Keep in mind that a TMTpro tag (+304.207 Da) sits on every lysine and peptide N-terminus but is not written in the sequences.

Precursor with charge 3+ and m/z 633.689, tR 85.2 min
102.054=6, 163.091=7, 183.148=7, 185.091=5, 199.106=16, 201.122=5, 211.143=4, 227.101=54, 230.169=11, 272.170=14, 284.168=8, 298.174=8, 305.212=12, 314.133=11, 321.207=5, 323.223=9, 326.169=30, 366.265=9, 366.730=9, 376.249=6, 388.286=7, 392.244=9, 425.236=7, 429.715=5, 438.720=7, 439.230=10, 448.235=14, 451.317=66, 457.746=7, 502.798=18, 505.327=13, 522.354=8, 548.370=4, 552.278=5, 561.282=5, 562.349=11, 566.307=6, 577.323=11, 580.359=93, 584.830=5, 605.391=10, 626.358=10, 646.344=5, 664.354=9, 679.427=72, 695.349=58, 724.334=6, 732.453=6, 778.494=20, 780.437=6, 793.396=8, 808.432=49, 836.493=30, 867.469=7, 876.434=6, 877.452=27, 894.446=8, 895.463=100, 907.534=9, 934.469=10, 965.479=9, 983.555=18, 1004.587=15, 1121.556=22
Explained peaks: 102.054 -> immonium E, 185.091 -> internal SP, 199.106 -> internal PE-CO, 201.122 -> internal LS, 227.101 -> internal PE, 298.174 -> internal LSP, 305.212 -> tag ion, 314.133 -> internal SPE, 326.169 -> internal PEV, 392.244 -> b1, 425.236 -> internal PEVV, 451.317 -> y1, 502.798 -> y6^2+, 562.349 -> y2-H2O, 566.307 -> b3, 580.359 -> y2, 679.427 -> y3, 695.349 -> b4, 778.494 -> y4, 780.437 -> a5, 808.432 -> b5, 867.469 -> a6, 877.452 -> b6-H2O, 895.463 -> b6, 907.534 -> y5, 1004.587 -> y6, 1121.556 -> b8
Candidates, best first:
1. SSSELSPEVVEK (confidence 0.99)
Mods: only the fixed ones
Calculated monoisotopic mass: 1898.0494 Da
Explained intensity: 69%
Bond coverage: 10 of 11
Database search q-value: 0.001
Measured neutral mass: 1898.045 Da

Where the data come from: Enzymatic digestion was performed using trypsin. Frag. method: HCD.